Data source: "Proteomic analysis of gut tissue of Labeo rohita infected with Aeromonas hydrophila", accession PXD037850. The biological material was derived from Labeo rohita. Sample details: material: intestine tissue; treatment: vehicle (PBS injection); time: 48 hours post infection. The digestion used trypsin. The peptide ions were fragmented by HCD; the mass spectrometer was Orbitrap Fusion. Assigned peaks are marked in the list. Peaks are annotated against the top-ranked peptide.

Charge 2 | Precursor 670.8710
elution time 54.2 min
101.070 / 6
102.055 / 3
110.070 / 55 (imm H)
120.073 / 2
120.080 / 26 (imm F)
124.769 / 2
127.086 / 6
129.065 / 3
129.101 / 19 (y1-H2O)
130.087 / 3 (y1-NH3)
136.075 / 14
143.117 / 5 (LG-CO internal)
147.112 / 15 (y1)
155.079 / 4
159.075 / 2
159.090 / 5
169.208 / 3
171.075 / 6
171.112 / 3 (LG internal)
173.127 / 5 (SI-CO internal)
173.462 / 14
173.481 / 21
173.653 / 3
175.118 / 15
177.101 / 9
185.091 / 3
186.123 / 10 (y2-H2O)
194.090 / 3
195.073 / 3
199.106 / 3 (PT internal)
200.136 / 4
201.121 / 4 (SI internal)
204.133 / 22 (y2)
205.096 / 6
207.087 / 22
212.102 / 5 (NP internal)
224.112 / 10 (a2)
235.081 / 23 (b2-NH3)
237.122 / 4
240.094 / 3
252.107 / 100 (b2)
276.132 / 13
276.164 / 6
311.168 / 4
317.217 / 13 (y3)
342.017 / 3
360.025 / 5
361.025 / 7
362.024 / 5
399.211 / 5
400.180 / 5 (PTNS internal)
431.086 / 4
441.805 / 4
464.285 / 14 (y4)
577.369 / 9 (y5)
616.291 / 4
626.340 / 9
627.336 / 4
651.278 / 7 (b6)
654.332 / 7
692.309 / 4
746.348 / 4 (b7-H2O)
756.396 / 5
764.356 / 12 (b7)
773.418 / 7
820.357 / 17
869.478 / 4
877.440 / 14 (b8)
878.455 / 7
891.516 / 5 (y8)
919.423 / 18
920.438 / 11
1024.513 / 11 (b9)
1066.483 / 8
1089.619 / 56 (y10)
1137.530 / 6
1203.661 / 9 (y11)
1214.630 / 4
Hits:
1. HNPTNSILFLGK [almost certain]
PTMs: none | Elemental formula: C61H97N17O17 | Calculated monoisotopic mass: 1339.7248 Da | Cleavages seen: 9 of 11 | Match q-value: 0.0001 | Protein match: Leukocyte elastase inhibitor (ROHU_020621, A0A498NBE7) | Order taken from the database: P3-T4, N5-S6